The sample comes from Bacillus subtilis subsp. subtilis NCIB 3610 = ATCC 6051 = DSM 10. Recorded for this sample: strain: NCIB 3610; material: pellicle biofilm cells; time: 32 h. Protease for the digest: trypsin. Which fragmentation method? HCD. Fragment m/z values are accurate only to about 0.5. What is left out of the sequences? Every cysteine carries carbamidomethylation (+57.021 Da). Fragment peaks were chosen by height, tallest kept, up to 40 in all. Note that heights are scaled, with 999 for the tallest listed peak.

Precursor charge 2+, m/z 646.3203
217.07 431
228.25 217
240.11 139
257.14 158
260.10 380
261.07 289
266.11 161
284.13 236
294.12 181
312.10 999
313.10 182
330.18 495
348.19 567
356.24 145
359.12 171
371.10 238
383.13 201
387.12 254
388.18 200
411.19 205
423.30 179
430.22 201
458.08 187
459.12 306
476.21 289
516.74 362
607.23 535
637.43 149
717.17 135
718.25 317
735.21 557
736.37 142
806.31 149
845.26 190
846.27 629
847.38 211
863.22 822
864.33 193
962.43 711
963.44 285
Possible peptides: {"ESIVQQMQSNK": 0.99}
PTMs: none
Molecular formula: C52H90N16O20S
Monoisotopic mass: 1290.6238 Da
Precursor mass error: +1.7 ppm
Intensity explained: 55%
Bond coverage: 8 of 10
Neutral mass: 1290.626 Da
Order not shown by the fragments: E1-S2, N10-K11
Assigned peaks: 217.07 = b2, 261.07 = y2, 312.10 = b3-H2O, 330.18 = b3, 348.19 = y3, 411.19 = b4-H2O, 423.30 = y7-H2O^2+, 476.21 = y4, 607.23 = y5, 637.43 = precursor-H2O^2+, 735.21 = y6, 736.37 = y6 M+1, 863.22 = y7, 864.33 = y7 M+1, 962.43 = y8, 963.44 = y8 M+1